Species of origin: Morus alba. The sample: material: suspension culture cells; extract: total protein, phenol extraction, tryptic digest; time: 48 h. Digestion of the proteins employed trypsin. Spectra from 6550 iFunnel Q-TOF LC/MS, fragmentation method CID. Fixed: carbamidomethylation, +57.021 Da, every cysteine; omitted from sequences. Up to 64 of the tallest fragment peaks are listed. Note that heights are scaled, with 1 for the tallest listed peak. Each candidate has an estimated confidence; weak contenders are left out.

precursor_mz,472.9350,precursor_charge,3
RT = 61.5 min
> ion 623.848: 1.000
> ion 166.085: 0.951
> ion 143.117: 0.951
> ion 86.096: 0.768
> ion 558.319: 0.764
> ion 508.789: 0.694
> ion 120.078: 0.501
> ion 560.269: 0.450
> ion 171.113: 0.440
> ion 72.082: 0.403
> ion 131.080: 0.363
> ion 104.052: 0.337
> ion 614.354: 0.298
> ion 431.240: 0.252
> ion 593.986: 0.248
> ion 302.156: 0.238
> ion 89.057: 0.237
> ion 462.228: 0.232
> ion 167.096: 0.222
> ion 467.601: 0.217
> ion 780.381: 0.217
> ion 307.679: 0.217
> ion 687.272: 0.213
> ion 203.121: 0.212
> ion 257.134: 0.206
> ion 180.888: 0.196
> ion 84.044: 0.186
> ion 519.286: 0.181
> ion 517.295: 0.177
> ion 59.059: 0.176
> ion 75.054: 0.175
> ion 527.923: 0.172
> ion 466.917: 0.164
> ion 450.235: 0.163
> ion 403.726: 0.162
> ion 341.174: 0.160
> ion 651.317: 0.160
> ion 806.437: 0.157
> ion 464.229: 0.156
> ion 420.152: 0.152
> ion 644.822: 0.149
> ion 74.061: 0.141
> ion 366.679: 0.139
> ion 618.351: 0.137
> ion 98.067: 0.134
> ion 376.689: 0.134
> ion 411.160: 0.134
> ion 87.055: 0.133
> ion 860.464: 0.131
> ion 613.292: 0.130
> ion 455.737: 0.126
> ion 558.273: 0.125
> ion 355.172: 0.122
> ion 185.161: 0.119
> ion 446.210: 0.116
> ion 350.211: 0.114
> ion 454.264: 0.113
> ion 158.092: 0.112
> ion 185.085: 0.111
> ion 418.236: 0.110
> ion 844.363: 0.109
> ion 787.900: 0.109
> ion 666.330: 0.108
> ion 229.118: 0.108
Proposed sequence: GLMVGVELVTDRK (firm, 99%)
Matched intensity: 39%
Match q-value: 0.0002
Neutral mass: 1415.783 Da
Peaks accounted for:
72.082,immonium V
74.061,y1++
84.044,immonium E-H2O
86.096,immonium L/I
104.052,immonium M
143.117,a2
171.113,b2
302.156,b3
418.236,y3
508.789,y9++
519.286,y4
558.319,y10++
618.351,y5
623.848,y11++